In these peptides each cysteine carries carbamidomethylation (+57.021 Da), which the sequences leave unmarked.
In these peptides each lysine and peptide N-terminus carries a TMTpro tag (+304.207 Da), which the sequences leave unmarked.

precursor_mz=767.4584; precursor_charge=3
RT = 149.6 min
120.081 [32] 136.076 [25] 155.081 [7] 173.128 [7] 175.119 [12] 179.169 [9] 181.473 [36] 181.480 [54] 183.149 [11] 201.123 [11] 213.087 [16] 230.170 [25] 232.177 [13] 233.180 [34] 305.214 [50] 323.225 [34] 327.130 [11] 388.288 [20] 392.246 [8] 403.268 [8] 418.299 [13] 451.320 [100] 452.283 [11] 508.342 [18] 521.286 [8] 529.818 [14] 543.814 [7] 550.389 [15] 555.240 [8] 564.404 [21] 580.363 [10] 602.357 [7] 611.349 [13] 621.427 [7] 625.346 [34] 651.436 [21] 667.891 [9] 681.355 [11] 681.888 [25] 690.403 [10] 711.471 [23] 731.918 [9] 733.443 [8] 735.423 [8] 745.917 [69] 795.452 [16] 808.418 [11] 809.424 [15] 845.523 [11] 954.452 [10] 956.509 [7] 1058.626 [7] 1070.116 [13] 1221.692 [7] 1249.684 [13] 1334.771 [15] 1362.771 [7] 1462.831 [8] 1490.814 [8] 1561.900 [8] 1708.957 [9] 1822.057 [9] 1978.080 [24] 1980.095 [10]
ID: GTRPEQLYIQVFLK
How sure: very strong, 99%
PTMs: only the fixed ones
Elemental formula: C95[13C]14H176N22[15N]4O27
Calculated mass: 2299.3549 Da
Share of listed intensity explained: 43%
Bond coverage: 7 of 13
Protein's organism: Mus musculus
Order not fixed by the main ion series: G1-L7
Identified fragments: 451.320 (y1); 564.404 (y2); 711.471 (y3); 543.814 (b7++); 1249.684 (b8); 625.346 (b8++); 1362.771 (b9); 681.888 (b9++); 1490.814 (b10); 745.917 (b10++); 795.452 (b11++); 602.357 (b3-NH3); 956.509 (b6-NH3); 1221.692 (a8); 1334.771 (a9); 1462.831 (a10); 120.081 (Imm-F); 136.076 (Imm-Y); 305.214 (whole tag)

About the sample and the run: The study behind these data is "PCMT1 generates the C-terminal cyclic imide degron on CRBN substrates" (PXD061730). The study covers Homo sapiens and Mus musculus. Conditions of this sample: run type: fraction series; material: hippocampus; tmt channels: wild type and Crbn knockout mice (4 each); fraction: 14. Proteolytic enzyme: trypsin. Instrument: Orbitrap Eclipse (fragmentation by HCD).